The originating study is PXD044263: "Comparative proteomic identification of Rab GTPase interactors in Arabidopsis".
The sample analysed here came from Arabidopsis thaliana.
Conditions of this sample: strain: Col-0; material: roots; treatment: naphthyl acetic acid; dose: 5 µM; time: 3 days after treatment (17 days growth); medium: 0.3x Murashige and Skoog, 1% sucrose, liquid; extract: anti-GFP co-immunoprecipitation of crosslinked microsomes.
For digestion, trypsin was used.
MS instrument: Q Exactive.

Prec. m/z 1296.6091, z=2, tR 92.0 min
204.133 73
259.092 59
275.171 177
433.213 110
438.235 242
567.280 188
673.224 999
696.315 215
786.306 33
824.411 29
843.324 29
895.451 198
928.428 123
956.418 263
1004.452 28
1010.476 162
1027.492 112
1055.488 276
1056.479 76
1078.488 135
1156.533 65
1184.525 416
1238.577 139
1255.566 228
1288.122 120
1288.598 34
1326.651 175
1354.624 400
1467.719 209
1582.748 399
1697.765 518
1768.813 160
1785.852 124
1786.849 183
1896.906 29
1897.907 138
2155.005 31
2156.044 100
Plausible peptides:
1. C(pyrocam)REEDLGLVEAVLDDAKEEYAGK, 70%
2. something else, 30%
Observed mass: 2591.204 Da
Identified fragments:
204.133	y2
259.092	int. EE
275.171	y3
438.235	y4
567.280	y5
673.224	b5
696.315	y6
786.306	b6
824.411	y7
843.324	b7
895.451	y8
956.418	b8
1004.452	b18-H2O++
1010.476	y9
1027.492	a9
1055.488	b9
1156.533	a10
1184.525	b10
1238.577	y11
1255.566	b11
1288.122	precursor-NH3++
1354.624	b12
1467.719	b13
1582.748	b14
1697.765	b15
1768.813	b16
1896.906	b17
2155.005	b19